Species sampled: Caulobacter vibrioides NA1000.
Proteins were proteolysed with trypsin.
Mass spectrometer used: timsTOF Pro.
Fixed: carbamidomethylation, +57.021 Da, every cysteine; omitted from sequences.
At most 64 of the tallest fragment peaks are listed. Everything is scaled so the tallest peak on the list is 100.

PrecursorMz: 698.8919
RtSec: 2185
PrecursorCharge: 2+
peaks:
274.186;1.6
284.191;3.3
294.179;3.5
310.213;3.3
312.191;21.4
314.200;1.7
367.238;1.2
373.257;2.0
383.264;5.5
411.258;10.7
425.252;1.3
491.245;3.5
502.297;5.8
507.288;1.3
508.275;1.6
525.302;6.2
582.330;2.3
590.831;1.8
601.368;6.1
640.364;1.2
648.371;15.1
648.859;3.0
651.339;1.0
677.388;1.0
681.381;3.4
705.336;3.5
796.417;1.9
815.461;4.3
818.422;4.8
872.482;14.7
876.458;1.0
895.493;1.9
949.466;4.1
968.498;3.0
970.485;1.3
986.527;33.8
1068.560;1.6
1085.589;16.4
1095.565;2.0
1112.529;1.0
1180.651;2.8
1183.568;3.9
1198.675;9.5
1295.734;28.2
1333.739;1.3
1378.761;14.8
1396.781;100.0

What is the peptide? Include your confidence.
TPLVNGDVVEVVR
How sure: confident, 99%
Could also be: none in contention

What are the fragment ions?
1396.78 is parent, 986.53 is y9, 1295.73 is y12, 312.19 is b3, 1085.59 is y10, 648.37 is y12^2, 872.48 is y8, 411.26 is b4, 1198.68 is y11, 525.30 is b5, 601.37 is y5, 502.30 is y4, 383.26 is a4, 815.46 is y7, 294.18 is b3-H2O, 284.19 is a3, 310.21 is int PLV, 968.50 is y9-H2O, 1180.65 is y11-H2O, 582.33 is b6, 373.26 is y3, 895.49 is b9, 796.42 is b8, 590.83 is y11-H2O^2, 274.19 is y2, 508.28 is b5-NH3, 1068.56 is y10-NH3, 507.29 is b5-H2O
Probable co-eluting peptide: LVAYMIDVSEQK, charge 2, m/z 698.36; its peaks: 491.25 is y4, 705.34 is y6, 818.42 is y7, 949.47 is y8, 1112.53 is y9, 1183.57 is y10